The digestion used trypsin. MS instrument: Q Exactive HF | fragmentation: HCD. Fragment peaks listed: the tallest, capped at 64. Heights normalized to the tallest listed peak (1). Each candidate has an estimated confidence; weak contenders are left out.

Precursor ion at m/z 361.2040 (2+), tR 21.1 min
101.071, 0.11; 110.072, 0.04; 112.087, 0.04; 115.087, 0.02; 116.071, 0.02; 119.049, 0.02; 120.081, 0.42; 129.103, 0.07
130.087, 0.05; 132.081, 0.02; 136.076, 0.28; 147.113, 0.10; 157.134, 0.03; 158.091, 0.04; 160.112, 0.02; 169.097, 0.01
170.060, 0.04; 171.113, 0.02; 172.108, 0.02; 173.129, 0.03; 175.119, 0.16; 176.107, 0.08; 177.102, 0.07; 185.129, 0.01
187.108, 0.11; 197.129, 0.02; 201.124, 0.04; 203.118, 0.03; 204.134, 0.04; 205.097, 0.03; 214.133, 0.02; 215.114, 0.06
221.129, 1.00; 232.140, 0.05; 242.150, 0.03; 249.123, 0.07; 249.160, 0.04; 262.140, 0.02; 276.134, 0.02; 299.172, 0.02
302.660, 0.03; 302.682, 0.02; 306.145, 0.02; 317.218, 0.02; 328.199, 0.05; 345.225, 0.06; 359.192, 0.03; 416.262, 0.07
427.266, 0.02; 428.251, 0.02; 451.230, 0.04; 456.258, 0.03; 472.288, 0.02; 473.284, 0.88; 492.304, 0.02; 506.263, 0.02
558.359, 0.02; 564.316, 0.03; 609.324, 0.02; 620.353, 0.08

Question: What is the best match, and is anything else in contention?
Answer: TFGAIGR [secure]

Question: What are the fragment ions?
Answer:
ion	m/z
y1	175.119
y2	232.140
y3	345.225
y4	416.262
y5	473.284
y6	620.353
b2	249.123
b3	306.145
y1-NH3	158.091
y2-NH3	215.114
y3-NH3	328.199
y5-NH3	456.258
a2	221.129
AI-CO internal	157.134
IG internal	171.113
FG-CO internal	177.102
AI internal	185.129
FG internal	205.097
GAI internal	242.150
FGA internal	276.134
GAIG internal	299.172
immonium R-NH3	112.087
immonium F	120.081

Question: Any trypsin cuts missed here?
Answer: There are none.